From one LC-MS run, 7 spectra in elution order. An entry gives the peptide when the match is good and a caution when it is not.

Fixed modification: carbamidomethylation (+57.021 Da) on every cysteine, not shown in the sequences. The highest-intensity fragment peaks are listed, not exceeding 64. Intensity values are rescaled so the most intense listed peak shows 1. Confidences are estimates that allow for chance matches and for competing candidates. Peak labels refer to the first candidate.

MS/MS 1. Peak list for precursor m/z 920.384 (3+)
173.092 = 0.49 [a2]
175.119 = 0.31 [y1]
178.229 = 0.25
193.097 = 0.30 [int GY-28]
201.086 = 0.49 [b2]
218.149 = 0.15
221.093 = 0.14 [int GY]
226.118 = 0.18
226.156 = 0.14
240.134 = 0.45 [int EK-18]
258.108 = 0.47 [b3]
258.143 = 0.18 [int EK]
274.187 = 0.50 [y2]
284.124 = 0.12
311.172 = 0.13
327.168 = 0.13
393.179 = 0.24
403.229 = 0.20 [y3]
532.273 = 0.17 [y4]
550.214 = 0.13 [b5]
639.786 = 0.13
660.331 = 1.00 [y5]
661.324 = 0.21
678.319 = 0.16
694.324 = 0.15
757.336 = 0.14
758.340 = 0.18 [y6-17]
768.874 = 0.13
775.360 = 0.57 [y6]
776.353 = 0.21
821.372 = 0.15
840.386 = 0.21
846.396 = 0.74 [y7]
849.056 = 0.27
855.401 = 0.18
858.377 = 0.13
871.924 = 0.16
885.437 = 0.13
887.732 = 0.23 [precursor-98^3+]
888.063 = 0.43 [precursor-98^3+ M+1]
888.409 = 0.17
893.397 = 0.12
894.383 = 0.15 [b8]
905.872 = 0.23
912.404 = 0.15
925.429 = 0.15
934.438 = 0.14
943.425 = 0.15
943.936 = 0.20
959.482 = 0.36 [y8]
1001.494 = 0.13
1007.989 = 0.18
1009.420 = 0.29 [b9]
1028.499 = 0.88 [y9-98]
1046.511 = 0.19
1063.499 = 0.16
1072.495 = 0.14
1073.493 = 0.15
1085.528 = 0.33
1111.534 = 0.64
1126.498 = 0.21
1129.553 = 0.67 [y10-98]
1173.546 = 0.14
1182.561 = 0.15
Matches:
  AEGYEKTDDVS[Phospho]EKTS[Phospho]LADQEEVR: 0.65
  AEGYEKTDDVS[Phospho]EKT[Phospho]SLADQEEVR: 0.30
Source protein: Phospholipid-transporting ATPase IA (Atp8a1, P70704)

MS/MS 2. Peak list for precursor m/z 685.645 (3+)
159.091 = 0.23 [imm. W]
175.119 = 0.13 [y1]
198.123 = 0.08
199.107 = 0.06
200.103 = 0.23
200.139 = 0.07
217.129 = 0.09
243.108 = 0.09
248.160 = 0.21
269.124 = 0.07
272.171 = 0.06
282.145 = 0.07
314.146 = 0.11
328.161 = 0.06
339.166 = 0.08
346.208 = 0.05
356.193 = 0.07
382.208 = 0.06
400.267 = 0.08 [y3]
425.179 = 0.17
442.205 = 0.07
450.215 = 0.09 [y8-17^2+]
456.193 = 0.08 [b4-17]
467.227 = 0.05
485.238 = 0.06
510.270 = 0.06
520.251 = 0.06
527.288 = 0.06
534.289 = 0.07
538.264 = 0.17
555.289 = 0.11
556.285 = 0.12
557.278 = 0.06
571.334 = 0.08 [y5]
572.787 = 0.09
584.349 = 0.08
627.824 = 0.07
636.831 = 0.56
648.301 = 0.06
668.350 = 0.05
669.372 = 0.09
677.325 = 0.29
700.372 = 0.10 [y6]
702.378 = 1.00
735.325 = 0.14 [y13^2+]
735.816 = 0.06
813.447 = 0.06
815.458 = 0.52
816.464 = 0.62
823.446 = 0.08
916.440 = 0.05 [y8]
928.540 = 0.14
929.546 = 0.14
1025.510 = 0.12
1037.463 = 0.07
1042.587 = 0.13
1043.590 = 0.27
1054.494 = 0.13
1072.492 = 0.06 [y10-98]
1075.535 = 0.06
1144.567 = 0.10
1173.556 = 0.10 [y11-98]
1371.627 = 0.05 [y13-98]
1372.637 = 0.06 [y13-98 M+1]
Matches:
  WGQTLPTTSS[Phospho]TDEGNPKR: 0.45
  WGQTLPTTS[Phospho]STDEGNPKR: 0.30
  WGQTLPTT[Phospho]SSTDEGNPKR: 0.05
Looks chimeric with: GAAQNIIPASTGAAK, charge 2, m/z 685.38; its peaks: b3 at 200.103 | b4 at 328.161 | y4 at 346.208 | b5 at 442.205 | y6 at 534.289 | b6 at 555.289 | y8 at 702.378 | y9 at 815.458 | y10 at 928.540 | y11 at 1042.587

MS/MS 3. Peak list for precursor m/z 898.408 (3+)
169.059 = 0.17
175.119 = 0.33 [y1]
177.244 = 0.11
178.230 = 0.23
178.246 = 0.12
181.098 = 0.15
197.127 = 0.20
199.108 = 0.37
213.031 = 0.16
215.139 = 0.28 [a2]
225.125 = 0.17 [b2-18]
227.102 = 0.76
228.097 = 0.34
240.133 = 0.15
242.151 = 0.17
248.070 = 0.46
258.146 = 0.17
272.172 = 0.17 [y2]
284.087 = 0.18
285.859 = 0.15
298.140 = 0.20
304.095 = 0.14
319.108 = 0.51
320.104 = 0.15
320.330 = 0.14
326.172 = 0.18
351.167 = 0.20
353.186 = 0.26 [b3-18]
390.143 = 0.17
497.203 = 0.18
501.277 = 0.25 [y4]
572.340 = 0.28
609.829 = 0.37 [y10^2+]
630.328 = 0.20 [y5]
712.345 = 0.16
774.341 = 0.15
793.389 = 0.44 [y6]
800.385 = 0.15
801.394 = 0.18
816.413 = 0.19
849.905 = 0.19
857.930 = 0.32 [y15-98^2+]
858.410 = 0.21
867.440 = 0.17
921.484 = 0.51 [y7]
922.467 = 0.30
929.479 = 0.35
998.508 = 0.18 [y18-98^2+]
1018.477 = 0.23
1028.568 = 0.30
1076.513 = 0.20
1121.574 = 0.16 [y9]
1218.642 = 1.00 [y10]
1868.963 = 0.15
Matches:
  ELQGDGPPSS[Phospho]PTNDPTVKYETQPR: 0.75
  ELQGDGPPSSPT[Phospho]NDPTVKYETQPR: 0.10
Source protein: Chromodomain helicase DNA binding protein 3 (Chd3, B1AR17)

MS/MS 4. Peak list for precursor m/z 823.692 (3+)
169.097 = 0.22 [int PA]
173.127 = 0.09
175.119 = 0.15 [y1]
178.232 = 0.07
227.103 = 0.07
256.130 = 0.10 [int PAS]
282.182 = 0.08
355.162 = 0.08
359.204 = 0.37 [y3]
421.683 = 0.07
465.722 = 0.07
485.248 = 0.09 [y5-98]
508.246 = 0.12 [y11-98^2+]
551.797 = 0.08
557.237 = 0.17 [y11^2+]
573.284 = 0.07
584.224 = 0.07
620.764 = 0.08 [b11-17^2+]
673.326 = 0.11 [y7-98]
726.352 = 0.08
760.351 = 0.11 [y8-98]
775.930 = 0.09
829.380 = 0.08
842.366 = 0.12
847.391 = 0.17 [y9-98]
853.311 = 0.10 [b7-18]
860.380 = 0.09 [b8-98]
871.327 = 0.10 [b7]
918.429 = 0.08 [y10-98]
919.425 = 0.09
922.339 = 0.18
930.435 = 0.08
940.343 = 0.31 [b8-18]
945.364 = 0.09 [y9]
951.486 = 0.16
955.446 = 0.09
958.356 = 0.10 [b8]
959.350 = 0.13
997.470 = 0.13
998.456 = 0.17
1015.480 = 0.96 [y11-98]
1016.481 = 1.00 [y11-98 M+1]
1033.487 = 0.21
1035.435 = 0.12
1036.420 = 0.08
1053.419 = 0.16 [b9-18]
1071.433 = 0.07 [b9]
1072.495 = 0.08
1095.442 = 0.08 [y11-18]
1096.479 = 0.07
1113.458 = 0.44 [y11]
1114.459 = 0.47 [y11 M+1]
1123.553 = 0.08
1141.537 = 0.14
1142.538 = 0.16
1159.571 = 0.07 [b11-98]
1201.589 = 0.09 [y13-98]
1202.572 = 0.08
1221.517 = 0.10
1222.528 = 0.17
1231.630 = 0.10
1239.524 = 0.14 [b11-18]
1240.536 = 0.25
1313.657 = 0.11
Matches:
  ETRTS[Phospho]SESIVSVPASSTSGS[Phospho]PSR: 0.35
  ET[Phospho]RTSSESIVSVPASSTSGS[Phospho]PSR: 0.20
  ETRT[Phospho]SSESIVSVPASSTSGS[Phospho]PSR: 0.20
  ETRTSS[Phospho]ESIVSVPASSTSGS[Phospho]PSR: 0.10
Source protein: Actin-binding LIM protein 2 (Ablim2, Q8BL65)

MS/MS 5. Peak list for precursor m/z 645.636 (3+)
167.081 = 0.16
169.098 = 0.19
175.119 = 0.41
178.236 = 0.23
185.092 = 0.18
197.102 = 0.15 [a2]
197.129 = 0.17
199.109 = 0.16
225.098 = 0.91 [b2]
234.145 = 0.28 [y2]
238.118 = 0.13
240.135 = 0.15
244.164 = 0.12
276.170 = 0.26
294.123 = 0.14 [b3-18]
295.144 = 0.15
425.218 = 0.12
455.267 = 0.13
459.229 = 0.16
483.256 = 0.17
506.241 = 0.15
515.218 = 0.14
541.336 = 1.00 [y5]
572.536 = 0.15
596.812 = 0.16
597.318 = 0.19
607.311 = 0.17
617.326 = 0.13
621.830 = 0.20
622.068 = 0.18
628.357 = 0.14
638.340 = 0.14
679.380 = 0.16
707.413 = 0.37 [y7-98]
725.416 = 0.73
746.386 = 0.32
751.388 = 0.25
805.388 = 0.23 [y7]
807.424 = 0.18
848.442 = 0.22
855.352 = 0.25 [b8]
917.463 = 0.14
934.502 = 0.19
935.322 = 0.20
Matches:
  SHSEEGLDFKPS[Phospho]PPLSK: 0.75
  SHS[Phospho]EEGLDFKPSPPLSK: 0.15
Source protein: Calmin (Clmn, Q8C5W0)

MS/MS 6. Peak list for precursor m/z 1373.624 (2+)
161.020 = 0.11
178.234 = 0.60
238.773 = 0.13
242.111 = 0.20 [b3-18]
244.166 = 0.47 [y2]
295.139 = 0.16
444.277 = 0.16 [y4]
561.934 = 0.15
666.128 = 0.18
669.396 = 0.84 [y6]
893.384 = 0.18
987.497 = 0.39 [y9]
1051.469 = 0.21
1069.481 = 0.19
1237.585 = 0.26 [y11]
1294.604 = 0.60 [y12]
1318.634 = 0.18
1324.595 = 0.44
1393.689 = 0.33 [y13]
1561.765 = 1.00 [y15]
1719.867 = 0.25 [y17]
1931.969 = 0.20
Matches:
  TASISSS[Phospho]PSEGTPAVGSYGCTPQSLPK: 0.40
  TAS[Phospho]ISSSPSEGTPAVGSYGCTPQSLPK: 0.15
  TASISS[Phospho]SPSEGTPAVGSYGCTPQSLPK: 0.10
  TASIS[Phospho]SSPSEGTPAVGSYGCTPQSLPK: 0.05

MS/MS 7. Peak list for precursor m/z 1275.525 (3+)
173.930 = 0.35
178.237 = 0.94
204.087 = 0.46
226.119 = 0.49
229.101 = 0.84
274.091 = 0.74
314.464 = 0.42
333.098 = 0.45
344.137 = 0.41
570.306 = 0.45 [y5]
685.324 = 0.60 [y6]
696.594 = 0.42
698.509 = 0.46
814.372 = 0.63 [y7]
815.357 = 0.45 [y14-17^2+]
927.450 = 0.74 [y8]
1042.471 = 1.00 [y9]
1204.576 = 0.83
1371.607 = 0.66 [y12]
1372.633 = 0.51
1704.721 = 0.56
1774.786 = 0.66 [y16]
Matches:
  GPQQDS[Phospho]DSDDGEALGGNPMVAGFQDDVDIEDQTHGK: 0.30
  GPQQDSDS[Phospho]DDGEALGGNPMVAGFQDDVDIEDQTHGK: 0.30

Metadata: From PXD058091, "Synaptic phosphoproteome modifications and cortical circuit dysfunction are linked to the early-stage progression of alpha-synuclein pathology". Taxon: Mus musculus. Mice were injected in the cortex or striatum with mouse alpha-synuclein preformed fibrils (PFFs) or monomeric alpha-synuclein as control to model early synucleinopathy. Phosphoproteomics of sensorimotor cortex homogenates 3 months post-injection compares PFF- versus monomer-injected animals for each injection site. Conditions of this sample: strain: C57; material: sensorimotor cortex homogenate; treatment: monomeric alpha-synuclein (control); time: 3 months post-injection; extract: phosphopeptide enrichment (PolyMAC). The sample was digested using trypsin. Acquired on Orbitrap Fusion Lumos with HCD.